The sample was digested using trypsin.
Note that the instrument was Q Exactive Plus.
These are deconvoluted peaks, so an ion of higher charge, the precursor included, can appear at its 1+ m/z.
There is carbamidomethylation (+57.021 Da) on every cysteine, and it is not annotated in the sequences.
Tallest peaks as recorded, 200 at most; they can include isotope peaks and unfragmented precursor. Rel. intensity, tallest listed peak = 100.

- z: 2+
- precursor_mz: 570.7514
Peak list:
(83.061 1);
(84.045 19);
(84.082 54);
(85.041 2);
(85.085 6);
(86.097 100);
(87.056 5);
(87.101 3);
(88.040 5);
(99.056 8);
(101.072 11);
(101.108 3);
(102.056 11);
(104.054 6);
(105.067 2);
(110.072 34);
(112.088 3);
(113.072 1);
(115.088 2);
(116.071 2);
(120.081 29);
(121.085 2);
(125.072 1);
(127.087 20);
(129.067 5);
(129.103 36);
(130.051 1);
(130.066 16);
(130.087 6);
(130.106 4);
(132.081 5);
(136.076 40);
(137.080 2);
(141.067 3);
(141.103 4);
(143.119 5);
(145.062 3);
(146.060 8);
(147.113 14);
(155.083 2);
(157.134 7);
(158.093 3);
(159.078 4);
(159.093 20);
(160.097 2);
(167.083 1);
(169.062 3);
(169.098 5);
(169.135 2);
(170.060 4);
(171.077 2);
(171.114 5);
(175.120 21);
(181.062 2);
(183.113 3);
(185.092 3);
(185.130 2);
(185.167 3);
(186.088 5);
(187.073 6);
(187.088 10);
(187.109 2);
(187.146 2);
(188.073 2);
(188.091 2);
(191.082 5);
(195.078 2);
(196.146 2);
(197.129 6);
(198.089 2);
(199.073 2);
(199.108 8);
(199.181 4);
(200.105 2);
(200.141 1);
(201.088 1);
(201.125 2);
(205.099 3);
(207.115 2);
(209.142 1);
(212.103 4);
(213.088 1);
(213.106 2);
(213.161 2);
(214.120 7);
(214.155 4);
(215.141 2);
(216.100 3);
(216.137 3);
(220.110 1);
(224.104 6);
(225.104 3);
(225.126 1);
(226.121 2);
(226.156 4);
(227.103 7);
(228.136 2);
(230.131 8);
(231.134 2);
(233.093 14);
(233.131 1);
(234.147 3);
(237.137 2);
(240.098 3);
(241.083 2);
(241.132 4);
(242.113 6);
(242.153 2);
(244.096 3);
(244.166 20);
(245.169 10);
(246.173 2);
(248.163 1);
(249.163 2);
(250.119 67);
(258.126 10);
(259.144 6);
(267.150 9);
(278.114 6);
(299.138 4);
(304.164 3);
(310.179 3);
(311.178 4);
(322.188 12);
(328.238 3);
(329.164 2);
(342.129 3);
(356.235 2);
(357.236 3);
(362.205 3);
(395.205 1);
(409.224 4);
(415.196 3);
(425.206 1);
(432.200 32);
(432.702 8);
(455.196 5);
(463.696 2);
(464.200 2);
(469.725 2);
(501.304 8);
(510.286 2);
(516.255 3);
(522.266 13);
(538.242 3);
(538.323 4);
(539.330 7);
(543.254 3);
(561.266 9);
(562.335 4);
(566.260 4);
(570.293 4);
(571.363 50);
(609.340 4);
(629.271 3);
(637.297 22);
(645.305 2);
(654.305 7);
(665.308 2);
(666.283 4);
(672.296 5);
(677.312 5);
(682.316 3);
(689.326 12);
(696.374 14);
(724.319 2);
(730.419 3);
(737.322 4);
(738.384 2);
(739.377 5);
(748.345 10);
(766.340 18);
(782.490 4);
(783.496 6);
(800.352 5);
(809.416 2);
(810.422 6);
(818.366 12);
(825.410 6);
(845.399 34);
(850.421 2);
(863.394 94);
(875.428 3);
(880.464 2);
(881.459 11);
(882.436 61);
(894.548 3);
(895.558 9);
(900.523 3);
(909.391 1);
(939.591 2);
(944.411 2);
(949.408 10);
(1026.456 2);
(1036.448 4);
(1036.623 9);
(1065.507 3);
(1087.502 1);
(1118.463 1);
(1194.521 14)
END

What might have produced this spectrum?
{"NYPEDAEFR": "confident"}

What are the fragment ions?
175.120 (y1), 322.188 (y2), 522.266 (y4), 637.297 (y5), 766.340 (y6), 863.394 (y7), 432.200 (y7++), 1026.456 (y8), 278.114 (b2), 158.093 (y1-NH3), 87.056 (a1), 250.119 (a2), 342.129 (internal PED), 84.045 (immonium E-H2O), 88.040 (immonium D), 102.056 (immonium E), 112.088 (immonium R-NH3), 120.081 (immonium F), 136.076 (immonium Y), 121.085 (immonium F M+1), 137.080 (immonium Y M+1), 432.702 (y7++ M+1)

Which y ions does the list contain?
y1, y2, y4, y5, y6, y7 and y8.

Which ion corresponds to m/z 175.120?
The ion at m/z 175.120 is y1, corresponding to the last residue (R), charge 1+.